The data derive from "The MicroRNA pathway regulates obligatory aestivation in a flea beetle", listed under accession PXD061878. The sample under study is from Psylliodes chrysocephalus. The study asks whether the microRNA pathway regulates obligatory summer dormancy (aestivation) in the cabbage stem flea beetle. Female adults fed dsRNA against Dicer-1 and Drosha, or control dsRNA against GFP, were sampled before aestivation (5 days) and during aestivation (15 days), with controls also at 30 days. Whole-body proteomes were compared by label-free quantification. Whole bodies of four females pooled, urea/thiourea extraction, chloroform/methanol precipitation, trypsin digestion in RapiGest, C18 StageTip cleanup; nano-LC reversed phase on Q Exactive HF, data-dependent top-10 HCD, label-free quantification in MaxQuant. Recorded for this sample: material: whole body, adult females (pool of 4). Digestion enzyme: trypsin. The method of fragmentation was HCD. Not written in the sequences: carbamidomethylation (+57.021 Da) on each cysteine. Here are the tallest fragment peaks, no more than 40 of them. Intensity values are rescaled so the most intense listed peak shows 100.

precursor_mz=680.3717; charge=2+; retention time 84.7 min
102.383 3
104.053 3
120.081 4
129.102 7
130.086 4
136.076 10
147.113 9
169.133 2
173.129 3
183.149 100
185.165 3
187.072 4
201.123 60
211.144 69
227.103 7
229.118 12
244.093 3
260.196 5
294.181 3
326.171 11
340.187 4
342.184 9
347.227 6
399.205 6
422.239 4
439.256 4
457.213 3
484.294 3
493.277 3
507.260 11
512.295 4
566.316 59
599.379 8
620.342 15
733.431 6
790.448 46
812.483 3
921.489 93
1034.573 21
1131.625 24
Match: DIPIMGILCSLK
Chance of being right: 0.99
Close rivals: none in contention
Modified residues: only the fixed ones | Cleavages seen: 10 of 11 | Protein: Uncharacterized protein (PSYICH_LOCUS11121, A0A9P0D7J7) | Measured neutral mass: 1358.729 Da | Order not shown by the fragments: D1-I2
Annotated peaks:
mz,ion
147.11,y1 +K
260.20,y2 +L
347.23,y3 +S
507.26,y4 +C
620.34,y5 +L
733.43,y6 +I
790.45,y7 +G
921.49,y8 +M
1034.57,y9 +I
1131.63,y10 +P
566.32,y10^2+
229.12,b2 +DI
326.17,b3 +P
439.26,b4 +I
129.10,y1-H2O
130.09,y1-NH3
201.12,a2
183.15,int(IP-CO)
211.14,int(IP)
342.18,int(PIM)
399.21,int(PIMG)
104.05,immonium M